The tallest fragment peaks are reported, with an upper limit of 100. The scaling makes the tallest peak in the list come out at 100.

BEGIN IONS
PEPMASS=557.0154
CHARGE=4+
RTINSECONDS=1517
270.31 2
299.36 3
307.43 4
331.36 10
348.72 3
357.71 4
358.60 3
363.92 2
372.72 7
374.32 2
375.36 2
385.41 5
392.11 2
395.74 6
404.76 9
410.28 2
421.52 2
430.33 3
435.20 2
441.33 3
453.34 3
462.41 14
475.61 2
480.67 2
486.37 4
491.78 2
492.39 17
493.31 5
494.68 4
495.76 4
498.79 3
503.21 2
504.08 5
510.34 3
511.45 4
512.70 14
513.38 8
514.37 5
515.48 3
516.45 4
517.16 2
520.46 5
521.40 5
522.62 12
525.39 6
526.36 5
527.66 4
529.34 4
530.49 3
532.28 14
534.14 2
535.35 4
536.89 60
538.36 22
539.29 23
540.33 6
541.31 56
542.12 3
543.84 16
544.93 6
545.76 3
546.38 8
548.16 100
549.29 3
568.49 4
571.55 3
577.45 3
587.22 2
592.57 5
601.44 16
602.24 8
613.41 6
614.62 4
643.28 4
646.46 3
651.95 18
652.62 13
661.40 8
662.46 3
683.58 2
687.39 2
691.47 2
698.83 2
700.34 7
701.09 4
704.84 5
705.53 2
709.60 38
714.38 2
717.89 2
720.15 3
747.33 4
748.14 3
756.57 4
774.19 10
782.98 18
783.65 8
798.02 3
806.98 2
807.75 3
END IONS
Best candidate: IRDEM[Oxidation]M[Oxidation]DTETEKTPLQQK
ID confidence: 99%
PTMs: oxidation on M5 and oxidation on M6; Elemental formula: C90H153N25O36S2; Calculated monoisotopic mass: 2224.0351 Da; Matched intensity: 31%; Cleavages seen: 6 of 17; Measured neutral mass: 2224.032 Da; Order taken from the database: I1-M5, T10-T13, P14-K18
Peak annotations: 536.89: y9(2+); 709.60: y12(2+); 538.36: b13(3+); 651.95: y11(2+); 782.98: y13(2+); 601.44: y10(2+); 512.70: b8(2+); 462.41: b7(2+); 522.62: y13(3+); 331.36: b5(2+); 404.76: b6(2+); 661.40: b5; 613.41: y5; 662.46: b5 iso1

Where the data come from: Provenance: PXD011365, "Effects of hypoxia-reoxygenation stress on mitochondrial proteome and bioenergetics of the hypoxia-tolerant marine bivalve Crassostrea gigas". The sample material stems from Magallana gigas. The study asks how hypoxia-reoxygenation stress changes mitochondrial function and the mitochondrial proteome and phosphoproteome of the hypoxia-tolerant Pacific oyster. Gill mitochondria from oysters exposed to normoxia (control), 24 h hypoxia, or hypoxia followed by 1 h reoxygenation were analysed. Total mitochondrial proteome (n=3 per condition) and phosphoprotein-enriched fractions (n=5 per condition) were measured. Sample conditions: material: gill mitochondria. The proteins underwent trypsin digestion. Precursor fragmentation: CID. MS2 resolution: low (0.5 m/z tolerance).